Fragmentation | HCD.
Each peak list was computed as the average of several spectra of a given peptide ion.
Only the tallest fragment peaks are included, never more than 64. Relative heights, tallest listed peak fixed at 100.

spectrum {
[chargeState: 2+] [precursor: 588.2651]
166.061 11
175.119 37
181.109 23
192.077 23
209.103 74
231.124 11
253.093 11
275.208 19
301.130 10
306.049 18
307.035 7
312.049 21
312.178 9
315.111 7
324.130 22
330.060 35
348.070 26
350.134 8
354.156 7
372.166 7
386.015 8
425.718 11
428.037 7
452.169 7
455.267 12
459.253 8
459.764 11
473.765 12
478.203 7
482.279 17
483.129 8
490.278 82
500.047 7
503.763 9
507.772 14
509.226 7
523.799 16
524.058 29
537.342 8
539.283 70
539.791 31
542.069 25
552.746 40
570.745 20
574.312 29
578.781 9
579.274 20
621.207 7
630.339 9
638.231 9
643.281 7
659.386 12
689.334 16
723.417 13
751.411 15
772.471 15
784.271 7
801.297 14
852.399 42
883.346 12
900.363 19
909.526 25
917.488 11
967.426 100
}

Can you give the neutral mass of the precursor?
1174.516 Da. Working: subtract the proton mass 1.00728 from the m/z, then multiply by 2.

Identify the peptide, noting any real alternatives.
AHDYDYVHR
Chance of being right: 99%

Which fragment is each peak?
m/z 175.12: y1
m/z 312.18: y2
m/z 574.31: y4
m/z 689.33: y5
m/z 852.40: y6
m/z 967.43: y7
m/z 552.75: y8^2+
m/z 209.10: b2
m/z 324.13: b3
m/z 181.11: a2